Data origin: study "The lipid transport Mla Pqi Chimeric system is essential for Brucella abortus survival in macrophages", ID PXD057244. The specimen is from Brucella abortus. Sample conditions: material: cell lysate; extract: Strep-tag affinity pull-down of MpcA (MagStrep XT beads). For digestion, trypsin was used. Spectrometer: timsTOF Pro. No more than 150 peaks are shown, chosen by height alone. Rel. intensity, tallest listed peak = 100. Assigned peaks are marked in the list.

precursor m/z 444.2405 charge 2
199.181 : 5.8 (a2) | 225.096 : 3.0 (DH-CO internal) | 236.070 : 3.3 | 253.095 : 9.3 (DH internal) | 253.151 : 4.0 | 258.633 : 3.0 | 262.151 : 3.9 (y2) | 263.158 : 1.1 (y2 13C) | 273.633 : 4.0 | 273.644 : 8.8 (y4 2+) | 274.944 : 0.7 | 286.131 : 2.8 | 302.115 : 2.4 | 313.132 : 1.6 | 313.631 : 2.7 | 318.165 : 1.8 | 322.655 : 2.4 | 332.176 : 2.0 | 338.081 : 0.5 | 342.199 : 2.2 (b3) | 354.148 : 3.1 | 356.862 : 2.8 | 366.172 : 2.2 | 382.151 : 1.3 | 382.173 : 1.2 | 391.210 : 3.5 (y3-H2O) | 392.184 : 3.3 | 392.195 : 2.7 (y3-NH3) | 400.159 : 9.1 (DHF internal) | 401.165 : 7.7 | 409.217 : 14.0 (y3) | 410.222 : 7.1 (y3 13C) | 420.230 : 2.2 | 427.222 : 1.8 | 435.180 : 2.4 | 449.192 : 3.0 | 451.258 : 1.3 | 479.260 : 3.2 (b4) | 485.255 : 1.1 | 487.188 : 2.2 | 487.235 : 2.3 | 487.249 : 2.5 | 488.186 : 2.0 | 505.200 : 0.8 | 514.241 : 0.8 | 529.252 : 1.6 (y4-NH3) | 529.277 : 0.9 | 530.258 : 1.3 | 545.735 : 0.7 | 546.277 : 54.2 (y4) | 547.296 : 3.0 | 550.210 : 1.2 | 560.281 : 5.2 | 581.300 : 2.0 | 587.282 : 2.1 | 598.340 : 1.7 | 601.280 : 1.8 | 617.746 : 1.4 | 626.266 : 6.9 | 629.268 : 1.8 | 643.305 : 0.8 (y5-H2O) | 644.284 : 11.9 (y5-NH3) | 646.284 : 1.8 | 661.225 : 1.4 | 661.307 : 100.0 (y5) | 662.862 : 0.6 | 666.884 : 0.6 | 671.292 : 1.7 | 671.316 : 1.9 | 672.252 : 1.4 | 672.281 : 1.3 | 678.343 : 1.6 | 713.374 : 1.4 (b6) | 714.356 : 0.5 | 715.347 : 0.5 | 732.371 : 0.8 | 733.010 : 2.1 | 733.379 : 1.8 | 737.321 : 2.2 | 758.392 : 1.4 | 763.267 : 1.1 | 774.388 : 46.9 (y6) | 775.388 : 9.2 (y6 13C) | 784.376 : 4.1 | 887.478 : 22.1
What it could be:
#1 LIDHFSR (prob. 99%)
Formula: C40H62N12O11
Monoisotopic mass: 886.4661 Da
Mass error: +0.4 ppm
Matched intensity: 66%
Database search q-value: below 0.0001
Protein match: site-specific DNA-methyltransferase (adenine-specific) (hsdM, Q578W4)
Location: 136-142
Species: Brucella abortus
Precursor neutral mass: 886.466 Da
Order taken from the database: none